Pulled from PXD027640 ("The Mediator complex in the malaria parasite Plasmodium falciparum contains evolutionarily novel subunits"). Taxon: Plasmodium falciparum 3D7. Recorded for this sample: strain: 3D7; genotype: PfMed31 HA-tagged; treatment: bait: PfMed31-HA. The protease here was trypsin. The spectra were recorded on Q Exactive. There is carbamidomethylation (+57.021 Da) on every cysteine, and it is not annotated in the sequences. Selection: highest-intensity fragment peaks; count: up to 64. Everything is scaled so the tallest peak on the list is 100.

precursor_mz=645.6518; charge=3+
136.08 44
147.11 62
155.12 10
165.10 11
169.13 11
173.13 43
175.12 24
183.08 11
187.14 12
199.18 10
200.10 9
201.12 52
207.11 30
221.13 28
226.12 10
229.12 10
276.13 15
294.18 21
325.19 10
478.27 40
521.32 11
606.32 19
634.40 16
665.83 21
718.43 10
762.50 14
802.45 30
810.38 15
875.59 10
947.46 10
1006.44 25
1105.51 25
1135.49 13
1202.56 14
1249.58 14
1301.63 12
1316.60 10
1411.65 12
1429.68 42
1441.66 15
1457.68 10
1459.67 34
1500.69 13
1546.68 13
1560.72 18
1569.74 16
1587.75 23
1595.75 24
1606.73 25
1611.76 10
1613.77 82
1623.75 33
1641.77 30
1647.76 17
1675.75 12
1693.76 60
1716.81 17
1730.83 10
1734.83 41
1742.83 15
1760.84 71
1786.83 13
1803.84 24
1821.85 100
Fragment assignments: 147.11 y1 | 294.18 y2 | 478.27 y4 | 606.32 y6 | 802.45 y8 | 1587.75 y14 | 1734.83 y15 | 1821.85 y16 | 201.12 b2 | 1457.68 b13 | 1641.77 b15 | 1569.74 y14-H2O | 1716.81 y15-H2O | 1803.84 y16-H2O | 1623.75 b15-H2O | 173.13 a2 | 1429.68 a13 | 1613.77 a15 | 226.12 internal-GAP | 276.13 internal-FQ | 325.19 internal-PVGA
Matches: {"LSFQEFMIVPVGAPSFK with a calcium ion in place of two protons (+37.947 Da); the site is not settled": "strong"}
Source protein: Enolase (ENO, Q8IJN7)
Protein's organism: Plasmodium falciparum